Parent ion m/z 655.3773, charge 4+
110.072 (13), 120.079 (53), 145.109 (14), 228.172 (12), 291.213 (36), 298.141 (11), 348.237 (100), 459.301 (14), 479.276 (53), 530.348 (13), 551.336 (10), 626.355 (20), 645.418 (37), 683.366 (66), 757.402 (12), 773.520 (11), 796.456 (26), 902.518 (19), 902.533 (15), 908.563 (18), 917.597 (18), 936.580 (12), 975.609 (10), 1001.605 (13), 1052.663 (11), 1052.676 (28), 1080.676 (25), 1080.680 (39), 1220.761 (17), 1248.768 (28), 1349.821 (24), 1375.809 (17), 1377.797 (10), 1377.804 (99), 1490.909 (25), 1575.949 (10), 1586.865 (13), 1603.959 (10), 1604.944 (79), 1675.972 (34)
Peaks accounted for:
F immonium	120.08
cleaved tag	145.11
y1	291.21
internal PAE	298.14
y2	348.24
y3	479.28
y4	626.36
b3	645.42
y5	683.37
y6	796.46
b4	917.60
a5	1052.68
b5	1080.68
b7	1248.77
a8	1349.82
b8	1377.80
b9	1490.91
b10	1604.94
b11	1675.97
ID: (itraq4)-LK(itraq4)DK(itraq4)YPAEINAFLGFMGK(itraq4), 99%
Mods: an iTRAQ 4-plex tag on the N-terminus, an iTRAQ 4-plex tag on K2, an iTRAQ 4-plex tag on K4 and an iTRAQ 4-plex tag on K18
Share of listed intensity explained: 72%
Bonds covered: 14 of 17
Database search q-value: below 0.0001
Organism: Acidithiobacillus ferrooxidans
Order taken from the database: L1-D3, P6-A7

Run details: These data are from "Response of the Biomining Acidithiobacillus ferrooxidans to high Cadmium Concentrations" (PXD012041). Species: Acidithiobacillus ferrooxidans ATCC 53993. Sample details: strain: ATCC 53993; material: cells; itraq mix: control (114), adapted to 100 mM CdSO4 (115), 60 min shock in 75 mM CdSO4 (116). The digest was prepared with trypsin. The measurements were made on TripleTOF 5600.